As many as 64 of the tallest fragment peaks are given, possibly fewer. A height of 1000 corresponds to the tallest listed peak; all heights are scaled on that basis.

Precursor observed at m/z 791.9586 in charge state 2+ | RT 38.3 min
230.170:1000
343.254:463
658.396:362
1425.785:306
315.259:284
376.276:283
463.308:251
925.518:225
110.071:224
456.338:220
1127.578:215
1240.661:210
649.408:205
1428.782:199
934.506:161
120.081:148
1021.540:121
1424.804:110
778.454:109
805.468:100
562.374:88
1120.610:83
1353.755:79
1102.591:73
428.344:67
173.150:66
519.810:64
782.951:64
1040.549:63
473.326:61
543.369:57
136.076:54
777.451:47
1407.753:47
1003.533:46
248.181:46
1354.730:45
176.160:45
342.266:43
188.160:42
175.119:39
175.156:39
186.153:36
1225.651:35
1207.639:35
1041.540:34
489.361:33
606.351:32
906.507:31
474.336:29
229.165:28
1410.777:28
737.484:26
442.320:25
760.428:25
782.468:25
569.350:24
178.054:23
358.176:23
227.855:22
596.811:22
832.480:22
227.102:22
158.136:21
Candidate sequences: {"[TMT6plex]-IISDFESVSK[TMT6plex]": "secure"}
Modified residues: a TMT 6/10/11-plex tag on the N-terminus and a TMT 6/10/11-plex tag on K10 | Theoretical neutral mass: 1581.9020 Da | Error: +0.4 ppm | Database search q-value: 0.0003 | From protein: Endoplasmic reticulum aminopeptidase 1 (ERAP1, Q9NZ08) | Position in protein: 250-259 | Organism: Homo sapiens | Measured neutral mass: 1581.903 Da | Specificity: one end was not made by the enzyme | Residues the ladder does not order: none
Peak labels: 376.276 = y1, 463.308 = y2, 562.374 = y3, 649.408 = y4, 778.454 = y5, 925.518 = y6, 1040.549 = y7, 1127.578 = y8, 1240.661 = y9, 343.254 = b1, 456.338 = b2, 543.369 = b3, 658.396 = b4, 805.468 = b5, 934.506 = b6, 1021.540 = b7, 1120.610 = b8, 1207.639 = b9, 1003.533 = b7-18, 1102.591 = b8-18, 315.259 = a1, 428.344 = a2, 906.507 = a6, 782.951 = precursor-18(2+), 120.081 = immonium F, 230.170 = cleaved tag

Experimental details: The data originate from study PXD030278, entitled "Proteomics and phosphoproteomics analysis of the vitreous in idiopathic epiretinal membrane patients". Sample organism: Homo sapiens. Conditions of this sample: material: vitreous humor. Digestion was done with trypsin. Spectra were recorded on Orbitrap Exploris 480 using HCD fragmentation.